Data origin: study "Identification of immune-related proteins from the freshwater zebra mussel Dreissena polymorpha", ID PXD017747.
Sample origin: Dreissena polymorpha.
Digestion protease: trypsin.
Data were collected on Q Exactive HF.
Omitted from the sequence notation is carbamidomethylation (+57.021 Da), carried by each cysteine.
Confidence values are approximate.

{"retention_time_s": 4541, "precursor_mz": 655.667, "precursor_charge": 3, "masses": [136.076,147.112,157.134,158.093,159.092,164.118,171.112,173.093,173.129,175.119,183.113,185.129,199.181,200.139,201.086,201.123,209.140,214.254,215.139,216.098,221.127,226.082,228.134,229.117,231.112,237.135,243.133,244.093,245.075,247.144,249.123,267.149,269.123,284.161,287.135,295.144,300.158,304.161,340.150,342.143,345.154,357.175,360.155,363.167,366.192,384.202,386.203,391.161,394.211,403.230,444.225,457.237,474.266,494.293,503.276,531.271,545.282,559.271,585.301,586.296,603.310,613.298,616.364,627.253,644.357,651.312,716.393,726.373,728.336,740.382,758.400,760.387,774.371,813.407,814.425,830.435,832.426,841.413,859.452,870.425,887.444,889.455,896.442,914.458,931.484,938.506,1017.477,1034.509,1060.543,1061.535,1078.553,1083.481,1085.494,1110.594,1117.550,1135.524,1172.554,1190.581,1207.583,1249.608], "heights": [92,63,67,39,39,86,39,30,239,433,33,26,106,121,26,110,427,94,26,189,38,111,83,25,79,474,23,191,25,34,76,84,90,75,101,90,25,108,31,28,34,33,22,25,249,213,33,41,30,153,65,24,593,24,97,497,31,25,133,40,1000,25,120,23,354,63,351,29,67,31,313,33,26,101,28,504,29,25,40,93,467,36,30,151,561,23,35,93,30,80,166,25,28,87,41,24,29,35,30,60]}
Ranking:
- HVFFINEFTNIEAVER: confident
Monoisotopic mass: 1963.9792 Da | Backbone bonds with an ion: 15 of 15 | Protein match: Uncharacterized protein (DPMN_149689, A0A9D4FD58) | Residues: 271-286 | Protein's organism: Dreissena polymorpha | Measured neutral mass: 1963.979 Da | Residues whose order the peaks leave open: none
Fragment matches: y1-NH3 at 158.09; int(AV) at 171.11; int(EA-CO) at 173.09; y1 at 175.12; int(IN-CO) at 200.14; int(EA) at 201.09; int(VE-CO) at 201.12; a2 at 209.14; int(IE-CO) at 215.14; int(TN) at 216.10; int(FT-CO) at 221.13; int(NE-H2O) at 226.08; int(IN) at 228.13; int(VE) at 229.12; int(FT-H2O) at 231.11; b2 at 237.14; int(IE) at 243.13; int(NE) at 244.09; int(VF) at 247.14; int(FT) at 249.12; int(FF-CO) at 267.15; y2-NH3 at 287.14; int(FF) at 295.14; y2 at 304.16; int(FTN-H2O) at 345.15; int(INE) at 357.18; int(FTN) at 363.17; b3-H2O at 366.19; b3 at 384.20; y3-NH3 at 386.20; int(NEF) at 391.16; int(VFF) at 394.21; y3 at 403.23; b7(2+) at 444.23; y4-NH3 at 457.24; y4 at 474.27; a4 at 503.28; b4 at 531.27; b9-H2O(2+) at 559.27; y5-H2O at 585.30; y5 at 603.31; a5 at 616.36; b5 at 644.36; y6 at 716.39; b6-H2O at 740.38; b6 at 758.40; y7-NH3 at 813.41; y7 at 830.44; a7 at 859.45; b7 at 887.44; y15(2+) at 914.46; y8 at 931.48; b8-NH3 at 1017.48; b8 at 1034.51; y9-H2O at 1060.54; y9-NH3 at 1061.54; y9 at 1078.55; b9-H2O at 1117.55; y10-NH3 at 1190.58; y10 at 1207.58; b10 at 1249.61